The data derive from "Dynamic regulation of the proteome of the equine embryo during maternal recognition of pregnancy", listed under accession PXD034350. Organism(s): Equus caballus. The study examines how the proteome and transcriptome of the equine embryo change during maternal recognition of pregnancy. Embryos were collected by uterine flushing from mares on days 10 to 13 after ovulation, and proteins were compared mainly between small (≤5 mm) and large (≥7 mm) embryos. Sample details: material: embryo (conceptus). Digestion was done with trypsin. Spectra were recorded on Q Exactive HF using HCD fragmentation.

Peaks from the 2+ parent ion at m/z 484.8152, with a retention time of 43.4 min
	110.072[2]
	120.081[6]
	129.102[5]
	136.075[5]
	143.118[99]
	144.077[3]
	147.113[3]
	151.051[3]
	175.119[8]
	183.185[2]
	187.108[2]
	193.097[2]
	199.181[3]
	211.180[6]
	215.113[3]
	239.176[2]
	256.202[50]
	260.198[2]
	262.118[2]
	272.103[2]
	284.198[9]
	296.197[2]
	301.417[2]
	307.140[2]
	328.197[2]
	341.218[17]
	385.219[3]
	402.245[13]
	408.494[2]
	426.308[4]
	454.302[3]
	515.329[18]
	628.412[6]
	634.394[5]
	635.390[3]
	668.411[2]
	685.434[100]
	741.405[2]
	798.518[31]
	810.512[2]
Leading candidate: [+57.0215]-ILGILGLGR
Confidence: 90%
Alternative assignments: nothing close
Modified residues: carbamidomethylation on the N-terminus; Calculated mass: 967.6179 Da; Mass error: -2.1 ppm; Explained intensity: 84%; Cleavages seen: 6 of 8; Protein match: D-3-phosphoglycerate dehydrogenase (PHGDH, F7A9G6); Organism: Equus caballus; Order not shown by the fragments: G6-G8
Peak annotations: y7+ 685.434, a1+ 143.118, a2+ 256.202, y8+ 798.518, y5+ 515.329, b3+ 341.218, y4+ 402.245, b2+ 284.198, y1+ 175.119, y6+ 628.412, a4+ 426.308, y4-NH3+ 385.219, b4+ 454.302, y2-NH3+ 215.113, y7-NH3+ 668.411, y3-NH3+ 328.197